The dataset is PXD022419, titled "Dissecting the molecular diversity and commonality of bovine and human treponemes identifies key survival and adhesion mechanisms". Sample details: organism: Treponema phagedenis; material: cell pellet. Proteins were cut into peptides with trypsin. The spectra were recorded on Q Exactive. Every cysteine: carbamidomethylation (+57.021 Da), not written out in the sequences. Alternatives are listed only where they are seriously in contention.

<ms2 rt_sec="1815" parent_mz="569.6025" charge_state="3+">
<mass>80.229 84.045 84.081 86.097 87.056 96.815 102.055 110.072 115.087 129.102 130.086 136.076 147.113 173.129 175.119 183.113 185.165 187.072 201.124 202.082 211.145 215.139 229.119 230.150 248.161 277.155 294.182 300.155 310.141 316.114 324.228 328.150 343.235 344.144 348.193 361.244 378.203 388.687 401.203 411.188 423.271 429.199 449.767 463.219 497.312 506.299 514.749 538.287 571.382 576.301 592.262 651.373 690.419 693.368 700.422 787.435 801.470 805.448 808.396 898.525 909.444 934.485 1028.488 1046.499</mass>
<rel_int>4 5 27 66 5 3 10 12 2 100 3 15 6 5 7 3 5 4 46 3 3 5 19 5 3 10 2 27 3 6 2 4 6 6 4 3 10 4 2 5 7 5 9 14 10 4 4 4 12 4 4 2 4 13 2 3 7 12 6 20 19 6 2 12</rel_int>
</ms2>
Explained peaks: imm Q-NH3 at 84.045, imm L/I at 86.097, imm N at 87.056, imm H at 110.072, imm Y at 136.076, a2 at 173.129, y1 at 175.119, b2-H2O at 183.113, b2 at 201.124, int. YAL at 348.193, y9-H2O 2+ at 514.749, y6 at 693.368, y7 at 808.396, y8 at 909.444, y9-H2O at 1028.488, y9 at 1046.499
ID: ISSNMQHTDGNYALR, probability 90%
Mods: none; Formula: C70H111N23O25S; Calculated mass: 1705.7842 Da; Error: +0.9 ppm; Explained intensity: 35%; Bonds covered: 6 of 14; Neutral mass: 1705.786 Da; Order taken from the database: I1-S2, S3-Q6, G10-L14
Looks chimeric with: LKPTEPLITK (2+, m/z 570.36): y1 at 147.113, y2 at 248.161, y3 at 361.244, y5 at 571.382, y6 at 700.422, y7 at 801.470, y8 at 898.525